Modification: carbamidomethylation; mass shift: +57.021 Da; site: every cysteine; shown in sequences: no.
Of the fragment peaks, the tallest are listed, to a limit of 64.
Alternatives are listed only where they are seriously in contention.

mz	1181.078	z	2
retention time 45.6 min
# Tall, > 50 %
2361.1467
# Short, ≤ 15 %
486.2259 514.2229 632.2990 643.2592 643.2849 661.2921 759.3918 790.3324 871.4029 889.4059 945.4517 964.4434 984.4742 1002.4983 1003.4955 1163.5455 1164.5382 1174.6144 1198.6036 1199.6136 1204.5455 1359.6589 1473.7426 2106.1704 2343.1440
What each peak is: y8+ (964.44); y11+ +GAA (1163.55); y13+ +PV (1359.66); b7+ (514.22); b8+ +F (661.29); b9+ +E (790.33); b10+ +V (889.41); b13+ +LPV (1198.60); b8-H2O+ (643.28); b11-H2O+ (984.47); a7+ (486.23); precursor+ (2361.15); b13+ iso1 (1199.61)
Top hit: AGEGGAAFEVLPVGAAPTMMDELK - 90%
Molecular formula: C103H165N25O34S2
Calculated monoisotopic mass: 2360.1392 Da
Bonds covered: 7 of 23
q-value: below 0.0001
From protein: Oxacillin resistance-associated protein fmtC (CCNA_02127, A0A0H3C9V2)
Residues: 345-368
Organism: Caulobacter vibrioides
Neutral mass: 2360.141 Da
Stretches of unproven order: A1-A7, P12-V13, G14-A16, P17-K24

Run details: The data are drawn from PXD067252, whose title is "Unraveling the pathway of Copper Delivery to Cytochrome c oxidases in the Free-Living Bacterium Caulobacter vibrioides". The sample originates from Caulobacter vibrioides NA1000. Experimental condition: strain: NA1000; material: whole cells. Proteins were proteolysed with trypsin. These spectra were measured on timsTOF Pro.